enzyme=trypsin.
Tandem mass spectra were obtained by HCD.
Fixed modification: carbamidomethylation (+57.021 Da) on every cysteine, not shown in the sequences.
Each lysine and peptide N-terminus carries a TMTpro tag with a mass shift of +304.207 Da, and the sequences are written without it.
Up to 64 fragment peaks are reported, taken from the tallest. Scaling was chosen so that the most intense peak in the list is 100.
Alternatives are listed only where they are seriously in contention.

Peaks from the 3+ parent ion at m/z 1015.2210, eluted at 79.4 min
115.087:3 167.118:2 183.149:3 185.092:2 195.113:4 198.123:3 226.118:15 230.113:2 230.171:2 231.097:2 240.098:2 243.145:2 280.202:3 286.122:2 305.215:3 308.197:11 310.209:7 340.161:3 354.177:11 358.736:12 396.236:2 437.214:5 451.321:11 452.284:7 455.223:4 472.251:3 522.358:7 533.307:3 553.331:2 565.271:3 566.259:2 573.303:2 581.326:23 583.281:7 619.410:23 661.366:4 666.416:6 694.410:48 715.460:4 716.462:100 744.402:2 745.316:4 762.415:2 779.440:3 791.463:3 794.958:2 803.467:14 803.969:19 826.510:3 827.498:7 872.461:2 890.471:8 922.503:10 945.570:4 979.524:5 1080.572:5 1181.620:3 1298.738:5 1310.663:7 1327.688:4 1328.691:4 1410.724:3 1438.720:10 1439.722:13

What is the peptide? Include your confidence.
FELPMGTTEQPPLPQQTQPPAK
Assignment confidence: 99%
Competing matches: n/a

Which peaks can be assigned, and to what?
167.118: PP-CO internal | 195.113: PP internal | 198.123: QP-CO internal | 226.118: QP internal | 230.113: QT internal | 231.097: TE internal | 286.122: PMG internal | 305.215: tag ion | 308.197: PPL internal | 310.209: y3 2+ | 354.177: PQQ internal | 358.736: y4 2+ | 451.321: y1 | 452.284: b1 | 455.223: PQQT internal | 522.358: y2 | 533.307: PPLPQ internal | 553.331: a2 | 581.326: b2 | 583.281: PQQTQ internal | 619.410: y3 | 661.366: PPLPQQ internal | 666.416: a3 | 694.410: b3 | 716.462: y4 | 791.463: b4 | 794.958: y12-NH3 2+ | 803.467: y12 2+ | 803.969: y12 2+ M+1 | 827.498: y5-NH3 | 922.503: b5 | 945.570: y6 | 979.524: b6 | 1080.572: b7 | 1181.620: b8 | 1298.738: y9 | 1310.663: b9 | 1410.724: a10 | 1438.720: b10 | 1439.722: b10 M+1

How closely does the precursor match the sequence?
The theoretical value, m/z 1015.2188, yields a relative error of +2.2 ppm.

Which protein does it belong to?
Cleavage and polyadenylation specificity factor subunit 4 (CPSF4, O95639), residues 169 to 190.

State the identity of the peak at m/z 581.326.
m/z 581.326 is due to b2, that is, the first 2 residues (FE), charge 1+.

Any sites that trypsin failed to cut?
The peptide contains none.